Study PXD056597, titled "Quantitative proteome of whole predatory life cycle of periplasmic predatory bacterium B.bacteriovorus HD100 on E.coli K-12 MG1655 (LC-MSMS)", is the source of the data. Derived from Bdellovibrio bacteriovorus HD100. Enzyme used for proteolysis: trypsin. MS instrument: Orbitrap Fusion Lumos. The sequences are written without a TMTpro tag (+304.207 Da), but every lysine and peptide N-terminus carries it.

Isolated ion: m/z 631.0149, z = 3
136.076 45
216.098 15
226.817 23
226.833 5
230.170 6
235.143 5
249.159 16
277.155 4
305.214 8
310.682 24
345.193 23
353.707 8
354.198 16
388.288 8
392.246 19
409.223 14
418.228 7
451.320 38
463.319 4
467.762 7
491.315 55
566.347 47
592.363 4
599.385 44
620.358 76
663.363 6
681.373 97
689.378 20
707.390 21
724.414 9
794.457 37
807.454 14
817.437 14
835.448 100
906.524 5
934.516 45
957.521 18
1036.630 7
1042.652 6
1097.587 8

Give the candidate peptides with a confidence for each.
SVESQVYIDDK - confident, 99%

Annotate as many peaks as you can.
136.076,imm(Y)
216.098,int SQ
249.159,int YI-CO
277.155,int YI
305.214,cleaved tag
392.246,b1
451.320,y1
463.319,a2
491.315,b2
566.347,y2
592.363,a3
620.358,b3
663.363,y3-H2O
681.373,y3
689.378,b4-H2O
707.390,b4
794.457,y4
807.454,a5
817.437,b5-H2O
835.448,b5
906.524,a6
934.516,b6
957.521,y5
1097.587,b7

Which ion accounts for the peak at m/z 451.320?
m/z 451.320 is labelled y1, which refers to the last residue (K), charge 1+.

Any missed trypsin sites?
It has none.

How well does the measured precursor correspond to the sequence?
The calculated value is m/z 631.0150, and the resulting error is -0.1 ppm.

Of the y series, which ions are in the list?
y1, y2, y3, y4 and y5.